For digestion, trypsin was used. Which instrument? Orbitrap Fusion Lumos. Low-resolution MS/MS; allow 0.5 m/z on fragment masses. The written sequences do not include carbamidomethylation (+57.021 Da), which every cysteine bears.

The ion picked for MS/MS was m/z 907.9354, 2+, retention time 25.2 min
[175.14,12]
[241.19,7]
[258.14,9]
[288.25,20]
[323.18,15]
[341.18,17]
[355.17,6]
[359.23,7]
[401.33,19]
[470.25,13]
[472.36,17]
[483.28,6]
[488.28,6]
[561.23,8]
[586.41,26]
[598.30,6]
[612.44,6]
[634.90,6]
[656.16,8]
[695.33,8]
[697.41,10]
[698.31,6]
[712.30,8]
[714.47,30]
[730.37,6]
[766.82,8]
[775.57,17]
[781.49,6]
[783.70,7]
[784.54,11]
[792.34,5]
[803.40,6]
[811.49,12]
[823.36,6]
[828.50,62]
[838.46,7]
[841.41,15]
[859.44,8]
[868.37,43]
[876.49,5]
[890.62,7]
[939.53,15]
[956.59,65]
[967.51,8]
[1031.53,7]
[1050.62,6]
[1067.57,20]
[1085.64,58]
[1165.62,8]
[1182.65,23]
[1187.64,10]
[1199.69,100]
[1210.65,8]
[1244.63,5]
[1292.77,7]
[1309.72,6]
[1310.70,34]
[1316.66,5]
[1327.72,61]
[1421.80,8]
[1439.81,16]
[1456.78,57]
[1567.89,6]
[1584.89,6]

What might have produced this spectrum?
* ETQEQNEQNQNAILR, confident, 99%

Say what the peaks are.
y10 at 1199.69; y8 at 956.59; y7 at 828.50; y11 at 1327.72; y9 at 1085.64; y12 at 1456.78; y11-NH3 at 1310.70; y6 at 714.47; y5 at 586.41; y10-NH3 at 1182.65; y2 at 288.25; y9-H2O at 1067.57; y3 at 401.33; b3-H2O at 341.18; y4 at 472.36; y12-NH3 at 1439.81; y8-NH3 at 939.53; b7-H2O at 841.41; b4-H2O at 470.25; y7-NH3 at 811.49; y1 at 175.14; y6-NH3 at 697.41; b6-H2O at 712.30; b7 at 859.44; b3 at 359.23; y11-H2O at 1309.72; b5-H2O at 598.30; b6 at 730.37; y13 at 1584.89; b4 at 488.28; y13-NH3 at 1567.89; y6-NH3 13C at 698.31

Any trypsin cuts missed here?
No missed cleavages.